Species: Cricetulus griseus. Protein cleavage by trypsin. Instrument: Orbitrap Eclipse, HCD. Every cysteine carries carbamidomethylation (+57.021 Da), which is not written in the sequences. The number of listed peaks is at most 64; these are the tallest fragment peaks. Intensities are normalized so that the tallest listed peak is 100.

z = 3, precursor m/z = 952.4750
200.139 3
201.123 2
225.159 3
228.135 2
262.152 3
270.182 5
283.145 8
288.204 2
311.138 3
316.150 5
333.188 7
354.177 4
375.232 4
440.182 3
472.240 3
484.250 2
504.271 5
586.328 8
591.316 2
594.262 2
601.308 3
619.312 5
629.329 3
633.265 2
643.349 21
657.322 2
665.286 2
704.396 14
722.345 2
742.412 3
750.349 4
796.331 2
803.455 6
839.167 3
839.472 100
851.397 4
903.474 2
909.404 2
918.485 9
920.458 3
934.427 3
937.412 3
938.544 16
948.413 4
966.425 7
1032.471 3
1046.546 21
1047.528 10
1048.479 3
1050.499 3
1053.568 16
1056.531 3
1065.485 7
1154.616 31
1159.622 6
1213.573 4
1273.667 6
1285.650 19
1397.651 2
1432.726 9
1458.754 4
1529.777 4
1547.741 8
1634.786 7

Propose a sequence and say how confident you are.
FYEPQQGSIYLAGQNIQDVSLESLR (confidence 99%)

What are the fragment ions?
288.204: y2
375.232: y3
504.271: y4
704.396: y6
803.455: y7
918.485: y8
1046.546: y9
1159.622: y10
1273.667: y11
1458.754: y13
1529.777: y14
903.474: y16++
311.138: b2
440.182: b3
665.286: b5
937.412: b8
1050.499: b9
1213.573: b10
1397.651: b12
1032.471: b9-H2O
283.145: a2
909.404: a8
354.177: internal PQQ
484.250: internal QNIQ
Likely co-fragmented peptide: GVLSDFMTDVPVGPGVASR, charge 2, m/z 952.48; its peaks: y2 262.152, b3 270.182, y3 333.188, b5 472.240, y6 586.328, y7 643.349, y8 742.412, b7 750.349, y9 839.472, b8 851.397, y10 938.544, b9 966.425, y11 1053.568, b10 1065.485, y12 1154.616, y13 1285.650, y14 1432.726, y15 1547.741, y16 1634.786